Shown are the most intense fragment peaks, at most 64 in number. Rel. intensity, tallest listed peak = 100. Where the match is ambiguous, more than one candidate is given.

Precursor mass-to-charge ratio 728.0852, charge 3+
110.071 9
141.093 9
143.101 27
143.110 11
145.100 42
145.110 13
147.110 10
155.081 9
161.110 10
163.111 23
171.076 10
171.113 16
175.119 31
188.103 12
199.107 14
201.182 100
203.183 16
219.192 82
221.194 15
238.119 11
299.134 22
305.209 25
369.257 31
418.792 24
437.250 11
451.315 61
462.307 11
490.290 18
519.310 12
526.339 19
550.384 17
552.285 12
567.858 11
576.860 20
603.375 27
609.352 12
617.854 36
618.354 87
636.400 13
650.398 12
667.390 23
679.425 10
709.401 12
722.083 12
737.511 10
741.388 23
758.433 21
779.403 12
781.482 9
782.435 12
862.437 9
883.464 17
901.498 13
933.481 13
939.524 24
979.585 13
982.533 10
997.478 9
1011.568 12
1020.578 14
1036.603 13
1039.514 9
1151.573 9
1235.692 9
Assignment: [iTRAQ8plex]-K[iTRAQ8plex]VSQTFTDSEK[iTRAQ8plex], probability 0.99
Calculated mass: 2181.2409 Da
Backbone bonds with an ion: 8 of 10
Neutral mass: 2181.234 Da
Order not fixed by the main ion series: T7-D8, S9-E10
Peak assignments: y1 451.32, y3 667.39, y5 883.46, b1 737.51, b1++ 369.26, b2++ 418.79, b3++ 462.31, b4++ 526.34, b5++ 576.86, b6++ 650.40, b8++ 758.43, b5-H2O++ 567.86, precursor-H2O+++ 722.08, tag ion 305.21

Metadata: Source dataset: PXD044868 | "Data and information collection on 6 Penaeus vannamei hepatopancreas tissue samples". Taxonomy: Penaeus vannamei. Sample details: material: hepatopancreas; treatment: white spot syndrome virus infection; time: 12 h post infection. For digestion, trypsin was used. Data were collected on Q Exactive HF.